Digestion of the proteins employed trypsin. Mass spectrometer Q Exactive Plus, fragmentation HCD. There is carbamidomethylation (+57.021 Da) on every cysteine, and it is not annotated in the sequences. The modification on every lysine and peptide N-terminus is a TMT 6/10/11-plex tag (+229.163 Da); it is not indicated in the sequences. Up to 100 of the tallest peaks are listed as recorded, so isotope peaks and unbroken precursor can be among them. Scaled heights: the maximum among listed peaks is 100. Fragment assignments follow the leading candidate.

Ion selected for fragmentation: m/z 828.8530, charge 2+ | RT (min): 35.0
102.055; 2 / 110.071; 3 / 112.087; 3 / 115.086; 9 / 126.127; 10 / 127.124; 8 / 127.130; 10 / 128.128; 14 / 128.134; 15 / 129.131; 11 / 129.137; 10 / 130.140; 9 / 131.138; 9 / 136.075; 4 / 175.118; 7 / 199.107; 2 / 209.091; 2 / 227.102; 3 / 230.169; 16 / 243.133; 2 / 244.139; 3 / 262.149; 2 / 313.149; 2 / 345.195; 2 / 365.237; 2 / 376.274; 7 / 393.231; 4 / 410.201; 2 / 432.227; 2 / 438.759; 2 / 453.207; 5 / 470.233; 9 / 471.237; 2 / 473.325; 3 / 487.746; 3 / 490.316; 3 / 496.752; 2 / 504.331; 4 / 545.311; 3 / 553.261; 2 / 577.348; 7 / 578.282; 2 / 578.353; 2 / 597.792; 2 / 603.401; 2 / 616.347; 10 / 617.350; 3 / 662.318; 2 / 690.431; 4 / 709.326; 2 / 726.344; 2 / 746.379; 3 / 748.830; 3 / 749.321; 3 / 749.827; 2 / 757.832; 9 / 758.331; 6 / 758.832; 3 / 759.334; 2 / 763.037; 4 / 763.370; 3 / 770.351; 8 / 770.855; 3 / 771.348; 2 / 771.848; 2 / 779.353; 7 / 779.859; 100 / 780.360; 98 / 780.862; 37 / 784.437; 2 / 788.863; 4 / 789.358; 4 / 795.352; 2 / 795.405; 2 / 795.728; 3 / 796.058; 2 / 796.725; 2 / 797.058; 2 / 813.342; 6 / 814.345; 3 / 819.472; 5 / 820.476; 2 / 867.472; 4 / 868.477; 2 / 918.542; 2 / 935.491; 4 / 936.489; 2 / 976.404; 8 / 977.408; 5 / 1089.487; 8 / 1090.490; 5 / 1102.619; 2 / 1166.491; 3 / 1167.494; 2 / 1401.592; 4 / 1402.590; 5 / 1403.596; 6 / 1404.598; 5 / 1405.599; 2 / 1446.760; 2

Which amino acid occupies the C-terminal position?
R (arginine).

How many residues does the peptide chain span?
Number of residues: 10.

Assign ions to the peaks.
175.12 y1, 393.23 b1, 553.26 b2, 813.34 b4, 976.40 b5, 1089.49 b6, 244.14 y2-H3PO4, 470.23 y4-H3PO4, 746.38 y6-H3PO4, 1166.49 y9-H3PO4, 365.24 a1, 779.86 parent-H3PO4^2, 199.11 internal-PE-CO, 209.09 internal-PE-H2O, 227.10 internal-PE, 102.06 Imm-E, 112.09 Imm-R-NH3, 136.08 Imm-Y, 230.17 tag ion, 126.13 reporter, 127.12 reporter, 127.13 reporter, 128.13 reporter, 128.13 reporter, 129.13 reporter, 129.14 reporter, 130.14 reporter, 131.14 reporter, 471.24 y4-H3PO4 M+1, 780.36 parent-H3PO4^2 M+1, 780.86 parent-H3PO4^2 M+2, 814.35 b4 M+1, 977.41 b5 M+1, 1090.49 b6 M+1, 1167.49 y9-H3PO4 M+1

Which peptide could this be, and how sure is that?
  YCMEYIPES(+79.97)R, 99%

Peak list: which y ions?
y1.

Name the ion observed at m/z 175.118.
m/z: 175.118 | Ion: y1 | Description: the last residue (R), charge 1+

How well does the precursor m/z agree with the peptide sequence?
Expected m/z 828.8537; deviation -0.8 ppm.

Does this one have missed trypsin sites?
None present.